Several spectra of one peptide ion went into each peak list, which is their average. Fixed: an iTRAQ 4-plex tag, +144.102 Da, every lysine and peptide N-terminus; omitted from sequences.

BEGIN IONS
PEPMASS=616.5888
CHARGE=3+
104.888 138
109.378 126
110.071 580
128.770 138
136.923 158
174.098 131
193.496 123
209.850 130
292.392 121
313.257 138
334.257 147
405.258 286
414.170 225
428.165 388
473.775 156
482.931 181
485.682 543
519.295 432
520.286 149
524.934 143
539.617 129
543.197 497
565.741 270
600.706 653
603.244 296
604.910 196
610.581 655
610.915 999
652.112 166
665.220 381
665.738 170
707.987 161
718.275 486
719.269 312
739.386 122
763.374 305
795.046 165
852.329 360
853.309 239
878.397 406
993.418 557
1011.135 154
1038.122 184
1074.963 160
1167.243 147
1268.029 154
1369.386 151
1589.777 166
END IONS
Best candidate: NNDDDHDDDENNK - firm
Chemical formula: C65[13C]6H106N22[15N]2O34 | Explained intensity: 62% | Bonds covered: 8 of 12
Fragment matches: imm H (110.071), y2 (405.258), b6²⁺ (428.165), b7²⁺ (485.682), y3 (519.295), b8²⁺ (543.197), y8²⁺ (565.741), b9²⁺ (600.706), b4 (603.244), prec-H2O³⁺ (610.581), prec-NH3³⁺ (610.915), b10²⁺ (665.220), b5 (718.275), b5 13C (719.269), y5 (763.374), y6 (878.397), y7 (993.418)

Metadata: Sample organism: Plasmodium falciparum. Dissociation method: HCD.